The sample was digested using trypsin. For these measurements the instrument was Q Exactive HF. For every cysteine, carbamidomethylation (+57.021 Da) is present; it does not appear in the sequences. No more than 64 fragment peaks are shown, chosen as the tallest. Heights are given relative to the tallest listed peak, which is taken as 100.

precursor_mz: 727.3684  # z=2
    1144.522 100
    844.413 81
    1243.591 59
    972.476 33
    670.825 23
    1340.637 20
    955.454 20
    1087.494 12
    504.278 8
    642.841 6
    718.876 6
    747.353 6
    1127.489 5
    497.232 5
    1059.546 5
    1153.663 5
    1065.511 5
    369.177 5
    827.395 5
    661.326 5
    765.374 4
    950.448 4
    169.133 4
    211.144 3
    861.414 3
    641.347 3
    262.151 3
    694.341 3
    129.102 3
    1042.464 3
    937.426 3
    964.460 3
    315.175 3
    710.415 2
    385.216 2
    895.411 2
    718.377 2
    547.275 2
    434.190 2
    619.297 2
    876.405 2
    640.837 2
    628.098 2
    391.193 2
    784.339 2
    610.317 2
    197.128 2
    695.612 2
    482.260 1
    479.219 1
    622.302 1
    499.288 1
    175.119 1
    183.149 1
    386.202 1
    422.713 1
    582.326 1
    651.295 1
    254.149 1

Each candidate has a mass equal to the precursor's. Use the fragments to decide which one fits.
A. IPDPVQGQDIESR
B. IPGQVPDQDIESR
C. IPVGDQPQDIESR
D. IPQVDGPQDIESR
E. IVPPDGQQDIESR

C - IPVGDQPQDIESR.

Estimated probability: 99%
Annotation:
m/z 169.133: internal PV-CO
m/z 175.119: y1
m/z 183.149: a2
m/z 197.128: internal PV
m/z 211.144: b2
m/z 254.149: internal PVG
m/z 262.151: y2
m/z 369.177: internal PVGD
m/z 391.193: y3
m/z 422.713: y7²⁺
m/z 482.260: b5
m/z 497.232: internal PVGDQ
m/z 504.278: y4
m/z 582.326: a6
m/z 610.317: b6
m/z 619.297: y5
m/z 622.302: y11²⁺
m/z 670.825: y12²⁺
m/z 747.353: y6
m/z 827.395: y7-NH3
m/z 844.413: y7
m/z 950.448: b9
m/z 955.454: y8-NH3
m/z 972.476: y8
m/z 1087.494: y9
m/z 1127.489: y10-NH3
m/z 1144.522: y10
m/z 1243.591: y11
m/z 1340.637: y12